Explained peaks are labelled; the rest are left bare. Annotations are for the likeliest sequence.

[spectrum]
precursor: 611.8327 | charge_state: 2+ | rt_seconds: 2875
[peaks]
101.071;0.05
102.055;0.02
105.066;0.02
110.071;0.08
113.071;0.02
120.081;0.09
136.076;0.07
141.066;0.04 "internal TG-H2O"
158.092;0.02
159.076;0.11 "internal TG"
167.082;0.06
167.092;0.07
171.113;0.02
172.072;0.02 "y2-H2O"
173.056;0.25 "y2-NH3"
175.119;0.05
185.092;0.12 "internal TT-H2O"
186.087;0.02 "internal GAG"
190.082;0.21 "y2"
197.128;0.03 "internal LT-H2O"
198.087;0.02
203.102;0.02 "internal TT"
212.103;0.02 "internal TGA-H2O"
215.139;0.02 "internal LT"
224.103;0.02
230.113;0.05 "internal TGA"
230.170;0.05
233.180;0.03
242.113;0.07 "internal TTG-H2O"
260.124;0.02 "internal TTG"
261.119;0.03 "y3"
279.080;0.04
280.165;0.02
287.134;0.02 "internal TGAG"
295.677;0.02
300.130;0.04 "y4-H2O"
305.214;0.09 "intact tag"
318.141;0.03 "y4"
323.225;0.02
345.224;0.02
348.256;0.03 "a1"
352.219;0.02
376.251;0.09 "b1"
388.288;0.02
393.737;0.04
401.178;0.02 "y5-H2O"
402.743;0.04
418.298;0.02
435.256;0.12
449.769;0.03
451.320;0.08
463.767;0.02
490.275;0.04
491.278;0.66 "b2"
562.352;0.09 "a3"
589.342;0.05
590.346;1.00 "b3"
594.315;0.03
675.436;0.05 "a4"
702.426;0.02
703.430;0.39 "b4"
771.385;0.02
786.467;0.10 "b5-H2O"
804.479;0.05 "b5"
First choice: (+304.21)-ADVLTTGAGN
Probability: 99%
Modified residues: a TMTpro tag on the N-terminus; Chemical formula: C45[13C]7H88N12[15N]2O19; Precursor error: -1.4 ppm; Explained intensity: 73%; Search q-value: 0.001; Source protein: Catalase (CAT, P04040); Location: 24-33; Specificity: one end was not made by the enzyme

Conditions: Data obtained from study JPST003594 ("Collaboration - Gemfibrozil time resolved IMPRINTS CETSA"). The sample originates from Homo sapiens. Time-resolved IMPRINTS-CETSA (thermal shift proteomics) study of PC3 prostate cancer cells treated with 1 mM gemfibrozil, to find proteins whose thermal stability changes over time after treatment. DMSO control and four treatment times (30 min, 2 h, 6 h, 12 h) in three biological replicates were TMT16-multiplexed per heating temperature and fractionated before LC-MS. Conditions of this sample: strain: PC3; fraction: 5. The proteins were cleaved with trypsin. Spectra were recorded on Q Exactive using HCD fragmentation.